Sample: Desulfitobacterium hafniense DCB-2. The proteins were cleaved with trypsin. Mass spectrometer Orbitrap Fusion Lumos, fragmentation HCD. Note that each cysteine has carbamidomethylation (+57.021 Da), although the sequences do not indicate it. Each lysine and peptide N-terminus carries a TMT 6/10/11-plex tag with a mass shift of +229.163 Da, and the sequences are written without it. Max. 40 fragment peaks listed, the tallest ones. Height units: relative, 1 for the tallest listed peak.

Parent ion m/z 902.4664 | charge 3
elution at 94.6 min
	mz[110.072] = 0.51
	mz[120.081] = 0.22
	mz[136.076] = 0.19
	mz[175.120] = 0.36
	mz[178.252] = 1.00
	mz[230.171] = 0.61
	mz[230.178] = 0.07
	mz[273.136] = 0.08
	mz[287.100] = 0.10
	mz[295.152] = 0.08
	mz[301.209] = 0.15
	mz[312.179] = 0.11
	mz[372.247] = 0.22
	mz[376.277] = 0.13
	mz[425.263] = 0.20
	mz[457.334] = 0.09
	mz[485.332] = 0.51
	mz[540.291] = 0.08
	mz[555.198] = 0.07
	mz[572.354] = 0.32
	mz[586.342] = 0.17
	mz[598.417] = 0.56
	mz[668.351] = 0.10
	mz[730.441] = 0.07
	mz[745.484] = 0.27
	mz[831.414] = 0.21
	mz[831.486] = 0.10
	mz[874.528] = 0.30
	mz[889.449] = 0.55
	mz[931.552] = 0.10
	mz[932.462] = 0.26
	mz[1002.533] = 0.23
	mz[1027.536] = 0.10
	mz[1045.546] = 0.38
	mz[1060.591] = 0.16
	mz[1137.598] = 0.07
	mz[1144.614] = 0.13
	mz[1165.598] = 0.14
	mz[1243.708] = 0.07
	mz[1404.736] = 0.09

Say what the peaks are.
y1: 175.120
y2: 312.179
y3: 425.263
y4: 540.291
y5: 668.351
y6: 831.414
y7: 932.462
y8: 1045.546
y9: 1144.614
b1: 301.209
b2: 372.247
b3: 485.332
b4: 598.417
b5: 745.484
b6: 874.528
b7: 931.552
b8: 1060.591
y2-17: 295.152
y8-18: 1027.536
a3: 457.334
int(NGD): 287.100
immonium H: 110.072
immonium F: 120.081
immonium Y: 136.076
tag ion: 230.171

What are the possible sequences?
AAIIFEGENGDSQVLTYQDLHR (99%)

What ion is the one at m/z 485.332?
For m/z 485.332, the assignment is b3: the first 3 residues (AAI), charge 1+.

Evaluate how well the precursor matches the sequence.
The calculated value is m/z 902.4626, and the resulting error is +4.2 ppm.

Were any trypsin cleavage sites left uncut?
No site was missed.

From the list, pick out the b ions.
b1, b2, b3, b4, b5, b6, b7 and b8.